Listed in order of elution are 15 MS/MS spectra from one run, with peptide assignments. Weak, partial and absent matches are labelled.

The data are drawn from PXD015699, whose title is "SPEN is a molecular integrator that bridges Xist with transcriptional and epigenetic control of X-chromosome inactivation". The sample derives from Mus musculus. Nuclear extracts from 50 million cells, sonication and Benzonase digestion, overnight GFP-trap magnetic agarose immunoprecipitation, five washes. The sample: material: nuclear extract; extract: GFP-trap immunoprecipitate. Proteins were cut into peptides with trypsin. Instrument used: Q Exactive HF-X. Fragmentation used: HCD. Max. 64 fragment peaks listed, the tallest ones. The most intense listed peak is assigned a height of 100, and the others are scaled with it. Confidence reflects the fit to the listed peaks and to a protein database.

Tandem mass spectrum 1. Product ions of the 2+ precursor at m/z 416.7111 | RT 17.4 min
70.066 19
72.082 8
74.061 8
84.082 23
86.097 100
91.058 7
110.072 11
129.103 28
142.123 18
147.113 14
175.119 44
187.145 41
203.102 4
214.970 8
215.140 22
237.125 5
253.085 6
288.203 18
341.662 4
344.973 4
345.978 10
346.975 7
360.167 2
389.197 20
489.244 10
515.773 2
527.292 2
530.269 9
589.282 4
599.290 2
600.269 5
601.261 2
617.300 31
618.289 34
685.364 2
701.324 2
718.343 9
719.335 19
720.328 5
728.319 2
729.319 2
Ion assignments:
  74.061 imm(T)
  86.097 imm(L/I)
  175.119 y1
  187.145 a2
  215.140 b2
  360.167 y6^2
  489.244 y4
  601.261 y5-NH3
  618.289 y5
  701.324 y6-H2O
  719.335 y6
Hits:
- LTEANER | 70%
- another sequence or form | 30%

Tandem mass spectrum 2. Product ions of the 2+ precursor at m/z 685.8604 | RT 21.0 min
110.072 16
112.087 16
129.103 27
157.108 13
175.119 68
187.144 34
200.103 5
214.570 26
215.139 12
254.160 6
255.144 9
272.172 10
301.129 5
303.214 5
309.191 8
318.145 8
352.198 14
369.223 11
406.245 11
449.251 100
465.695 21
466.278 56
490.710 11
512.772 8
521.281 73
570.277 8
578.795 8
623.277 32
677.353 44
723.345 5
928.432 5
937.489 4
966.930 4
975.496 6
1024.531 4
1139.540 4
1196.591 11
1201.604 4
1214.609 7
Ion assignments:
  112.087 imm(R-NH3)
  157.108 y1-H2O
  175.119 y1
  254.160 y2-H2O
  255.144 y2-NH3
  272.172 y2
  677.353 precursor-NH3^2
  1196.591 b10
  1214.609 y10
Hits:
- RETKPESDRPR | 50%
- RTLDSSGTQHLR | 5%
- another sequence or form | 45%
The evidence is split between these peptides.

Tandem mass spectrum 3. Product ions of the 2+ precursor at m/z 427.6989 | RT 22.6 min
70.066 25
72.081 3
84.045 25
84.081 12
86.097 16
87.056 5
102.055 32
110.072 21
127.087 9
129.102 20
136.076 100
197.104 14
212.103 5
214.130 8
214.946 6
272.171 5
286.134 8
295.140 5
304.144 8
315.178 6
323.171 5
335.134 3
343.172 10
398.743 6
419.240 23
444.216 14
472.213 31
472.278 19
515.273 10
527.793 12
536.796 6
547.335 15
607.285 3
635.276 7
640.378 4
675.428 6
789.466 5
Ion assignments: none
Hits: none found

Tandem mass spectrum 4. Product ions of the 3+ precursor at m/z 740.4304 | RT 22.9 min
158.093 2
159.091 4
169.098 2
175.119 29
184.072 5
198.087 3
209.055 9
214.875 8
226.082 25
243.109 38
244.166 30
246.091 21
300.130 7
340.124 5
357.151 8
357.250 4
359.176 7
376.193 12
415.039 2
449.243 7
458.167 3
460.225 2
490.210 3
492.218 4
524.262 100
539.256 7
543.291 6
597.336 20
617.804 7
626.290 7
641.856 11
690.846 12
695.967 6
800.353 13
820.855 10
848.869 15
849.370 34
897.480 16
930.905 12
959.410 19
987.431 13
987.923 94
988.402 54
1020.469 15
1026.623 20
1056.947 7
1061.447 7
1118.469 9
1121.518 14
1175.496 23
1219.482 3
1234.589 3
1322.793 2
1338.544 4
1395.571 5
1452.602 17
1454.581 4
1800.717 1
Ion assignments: none
Hits: not identified

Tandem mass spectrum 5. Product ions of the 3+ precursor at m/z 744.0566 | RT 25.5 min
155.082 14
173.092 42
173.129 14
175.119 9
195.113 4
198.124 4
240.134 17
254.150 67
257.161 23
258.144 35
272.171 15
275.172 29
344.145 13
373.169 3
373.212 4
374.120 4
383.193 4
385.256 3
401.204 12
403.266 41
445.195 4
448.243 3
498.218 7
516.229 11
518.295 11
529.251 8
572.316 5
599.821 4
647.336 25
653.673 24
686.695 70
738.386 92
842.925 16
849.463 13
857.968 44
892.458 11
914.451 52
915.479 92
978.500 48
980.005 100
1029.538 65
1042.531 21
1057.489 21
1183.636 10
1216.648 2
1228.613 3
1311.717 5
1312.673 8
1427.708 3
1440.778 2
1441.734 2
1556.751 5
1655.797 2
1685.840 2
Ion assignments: none
Hits: no peptide assigned

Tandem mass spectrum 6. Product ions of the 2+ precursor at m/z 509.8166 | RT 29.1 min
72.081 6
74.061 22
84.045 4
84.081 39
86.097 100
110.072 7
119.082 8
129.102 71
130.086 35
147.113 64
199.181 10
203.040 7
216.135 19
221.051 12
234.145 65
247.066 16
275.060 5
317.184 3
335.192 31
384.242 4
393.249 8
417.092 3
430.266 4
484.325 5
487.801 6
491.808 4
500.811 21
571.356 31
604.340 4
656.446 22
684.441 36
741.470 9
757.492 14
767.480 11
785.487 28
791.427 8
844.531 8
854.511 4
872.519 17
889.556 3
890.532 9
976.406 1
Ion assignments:
  74.061 imm(T)
  84.081 imm(K-NH3)
  86.097 imm(L/I)
  129.102 y1-H2O
  130.086 y1-NH3
  147.113 y1
  216.135 y2-H2O
  234.145 y2
  317.184 y3-H2O
  335.192 y3
  384.242 b7-H2O^2
  393.249 b7^2
  430.266 y4-H2O
  484.325 b4
  500.811 precursor-H2O^2
  571.356 b5
  656.446 a6
  684.441 b6
  757.492 a7
  767.480 b7-H2O
  785.487 b7
  844.531 a8
  854.511 b8-H2O
  872.519 b8
Hits:
- RLLTSITSK | 90%
Monoisotopic mass: 1017.6182 Da
Mass error: +0.4 ppm
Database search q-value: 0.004

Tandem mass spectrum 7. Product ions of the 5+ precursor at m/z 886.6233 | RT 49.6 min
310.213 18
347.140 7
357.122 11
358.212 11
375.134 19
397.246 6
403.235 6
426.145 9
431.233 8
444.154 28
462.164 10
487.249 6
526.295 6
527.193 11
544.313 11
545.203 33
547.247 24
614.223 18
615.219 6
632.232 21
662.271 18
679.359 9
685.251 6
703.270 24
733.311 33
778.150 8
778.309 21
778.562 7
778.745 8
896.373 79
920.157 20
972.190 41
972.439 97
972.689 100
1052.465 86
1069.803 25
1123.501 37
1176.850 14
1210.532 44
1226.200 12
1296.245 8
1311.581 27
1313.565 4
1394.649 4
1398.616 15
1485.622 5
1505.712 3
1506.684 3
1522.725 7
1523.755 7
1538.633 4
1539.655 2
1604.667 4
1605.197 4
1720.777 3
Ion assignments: none
Hits: not identified

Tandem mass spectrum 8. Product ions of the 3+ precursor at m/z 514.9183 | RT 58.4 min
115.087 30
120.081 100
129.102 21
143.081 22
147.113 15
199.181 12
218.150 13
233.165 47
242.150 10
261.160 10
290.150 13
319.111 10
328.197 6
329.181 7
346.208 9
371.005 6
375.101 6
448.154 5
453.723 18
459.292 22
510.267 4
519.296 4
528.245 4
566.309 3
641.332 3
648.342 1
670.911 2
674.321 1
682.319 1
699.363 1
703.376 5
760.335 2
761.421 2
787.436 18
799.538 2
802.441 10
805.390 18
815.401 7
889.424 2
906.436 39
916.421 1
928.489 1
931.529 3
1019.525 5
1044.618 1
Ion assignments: none
Hits: none found

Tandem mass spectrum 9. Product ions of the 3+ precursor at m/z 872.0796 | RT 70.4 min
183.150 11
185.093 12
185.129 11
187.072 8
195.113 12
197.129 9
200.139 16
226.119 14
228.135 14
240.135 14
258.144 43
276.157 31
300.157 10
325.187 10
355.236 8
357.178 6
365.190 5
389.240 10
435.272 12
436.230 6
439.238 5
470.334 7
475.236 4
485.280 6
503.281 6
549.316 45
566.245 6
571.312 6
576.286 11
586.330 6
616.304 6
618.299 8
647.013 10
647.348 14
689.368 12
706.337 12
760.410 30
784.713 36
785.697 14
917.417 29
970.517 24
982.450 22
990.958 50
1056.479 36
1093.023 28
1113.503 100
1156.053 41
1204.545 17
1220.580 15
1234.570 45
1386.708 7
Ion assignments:
  185.093 internal PS
  200.139 internal NI-CO
  228.135 internal NI
  258.144 y2-H2O
  276.157 y2
  357.178 internal DLQ
  389.240 y3
  485.280 y4-H2O
  503.281 y4
  616.304 y5-H2O
  618.299 b5
  784.713 y19^3
  917.417 b15^2
  982.450 b16-NH3^2
  990.958 b16^2
  1056.479 b17^2
  1113.503 b18^2
  1204.545 b10
  1234.570 b20^2
Hits:
- FDLQNPSRMDRNVEMFMNIEK | 90%
Monoisotopic mass: 2613.2138 Da
Mass error: +1.2 ppm
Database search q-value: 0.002

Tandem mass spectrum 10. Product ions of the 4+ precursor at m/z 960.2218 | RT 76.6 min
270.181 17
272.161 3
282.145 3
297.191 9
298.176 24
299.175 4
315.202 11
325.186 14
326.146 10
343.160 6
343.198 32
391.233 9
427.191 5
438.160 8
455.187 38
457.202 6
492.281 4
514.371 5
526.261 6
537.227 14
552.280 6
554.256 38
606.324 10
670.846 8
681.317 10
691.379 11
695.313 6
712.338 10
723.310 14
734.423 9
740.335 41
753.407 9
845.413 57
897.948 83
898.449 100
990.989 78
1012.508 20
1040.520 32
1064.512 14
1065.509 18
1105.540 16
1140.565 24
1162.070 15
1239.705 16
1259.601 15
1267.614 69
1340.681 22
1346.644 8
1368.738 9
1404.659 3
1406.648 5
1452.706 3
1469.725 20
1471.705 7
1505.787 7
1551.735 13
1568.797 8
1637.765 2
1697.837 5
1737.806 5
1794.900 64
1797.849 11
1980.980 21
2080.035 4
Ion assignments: none
Hits: no peptide assigned
Seems to contain ions of: ALGTPNNEVWPEVESLQDYKNTFPK, 3+, precursor 959.48. Ions: b4 343.198, y3 391.233, y4 492.281, y5 606.324, y6 734.423, y8 1012.508, y9 1140.565, y11 1340.681, y12 1469.725, y13 1568.797, y14 1697.837, y15 1794.900, y16 1980.980, y17 2080.035

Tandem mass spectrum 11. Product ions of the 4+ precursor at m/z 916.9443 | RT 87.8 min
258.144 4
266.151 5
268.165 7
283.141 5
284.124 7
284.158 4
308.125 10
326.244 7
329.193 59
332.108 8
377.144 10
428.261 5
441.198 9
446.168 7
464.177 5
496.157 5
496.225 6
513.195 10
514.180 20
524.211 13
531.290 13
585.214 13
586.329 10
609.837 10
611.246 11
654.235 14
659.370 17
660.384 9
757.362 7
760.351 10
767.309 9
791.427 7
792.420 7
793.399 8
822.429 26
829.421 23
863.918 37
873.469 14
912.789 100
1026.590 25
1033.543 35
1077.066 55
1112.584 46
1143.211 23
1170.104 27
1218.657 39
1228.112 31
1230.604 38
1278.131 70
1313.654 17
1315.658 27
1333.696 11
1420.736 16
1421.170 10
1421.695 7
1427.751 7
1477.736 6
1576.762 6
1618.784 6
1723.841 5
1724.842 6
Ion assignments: none
Hits: unassigned

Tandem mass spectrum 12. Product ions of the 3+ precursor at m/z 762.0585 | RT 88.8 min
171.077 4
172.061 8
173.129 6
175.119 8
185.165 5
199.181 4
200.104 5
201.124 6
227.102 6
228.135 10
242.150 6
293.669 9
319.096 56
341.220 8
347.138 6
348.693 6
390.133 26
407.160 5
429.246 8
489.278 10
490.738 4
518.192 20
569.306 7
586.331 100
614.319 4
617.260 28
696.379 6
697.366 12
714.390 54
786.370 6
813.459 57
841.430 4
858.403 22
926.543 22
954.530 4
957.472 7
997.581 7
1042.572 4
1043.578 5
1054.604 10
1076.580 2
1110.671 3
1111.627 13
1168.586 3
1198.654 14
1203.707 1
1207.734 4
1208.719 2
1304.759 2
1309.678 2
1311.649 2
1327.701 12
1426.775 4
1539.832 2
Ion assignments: none
Hits: not identified

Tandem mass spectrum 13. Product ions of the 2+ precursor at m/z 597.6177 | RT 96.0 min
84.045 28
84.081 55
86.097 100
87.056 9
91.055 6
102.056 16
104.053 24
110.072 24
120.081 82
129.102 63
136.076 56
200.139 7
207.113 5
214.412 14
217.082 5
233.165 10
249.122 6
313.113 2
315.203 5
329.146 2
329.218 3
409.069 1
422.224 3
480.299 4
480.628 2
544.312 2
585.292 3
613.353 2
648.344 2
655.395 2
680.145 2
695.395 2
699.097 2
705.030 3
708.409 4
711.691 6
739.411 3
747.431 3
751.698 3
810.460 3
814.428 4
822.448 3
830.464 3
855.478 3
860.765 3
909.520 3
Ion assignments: none
Hits: no confident match

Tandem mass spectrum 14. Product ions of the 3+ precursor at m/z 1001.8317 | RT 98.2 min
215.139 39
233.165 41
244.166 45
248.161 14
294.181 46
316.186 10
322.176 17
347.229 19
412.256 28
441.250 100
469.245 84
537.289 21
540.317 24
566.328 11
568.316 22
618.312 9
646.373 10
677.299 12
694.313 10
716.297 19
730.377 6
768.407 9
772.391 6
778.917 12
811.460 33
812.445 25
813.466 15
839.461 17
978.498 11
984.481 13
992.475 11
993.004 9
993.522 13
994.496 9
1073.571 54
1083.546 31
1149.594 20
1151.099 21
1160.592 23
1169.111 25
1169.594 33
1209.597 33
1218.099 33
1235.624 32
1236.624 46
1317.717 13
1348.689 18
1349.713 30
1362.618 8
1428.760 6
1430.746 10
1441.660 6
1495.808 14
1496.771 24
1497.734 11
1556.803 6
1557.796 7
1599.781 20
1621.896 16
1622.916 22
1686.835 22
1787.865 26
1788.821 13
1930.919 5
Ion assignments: none
Hits: unassigned

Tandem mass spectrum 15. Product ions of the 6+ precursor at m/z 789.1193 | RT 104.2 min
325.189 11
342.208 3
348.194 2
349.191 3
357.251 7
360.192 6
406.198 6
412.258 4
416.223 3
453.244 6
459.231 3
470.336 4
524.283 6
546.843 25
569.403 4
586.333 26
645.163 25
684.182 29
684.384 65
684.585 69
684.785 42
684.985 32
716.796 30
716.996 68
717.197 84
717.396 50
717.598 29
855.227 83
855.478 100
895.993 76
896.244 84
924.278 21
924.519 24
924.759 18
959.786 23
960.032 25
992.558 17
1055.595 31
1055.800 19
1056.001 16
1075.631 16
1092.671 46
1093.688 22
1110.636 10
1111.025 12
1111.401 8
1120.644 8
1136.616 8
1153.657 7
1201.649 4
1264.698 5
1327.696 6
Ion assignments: none
Hits: unidentified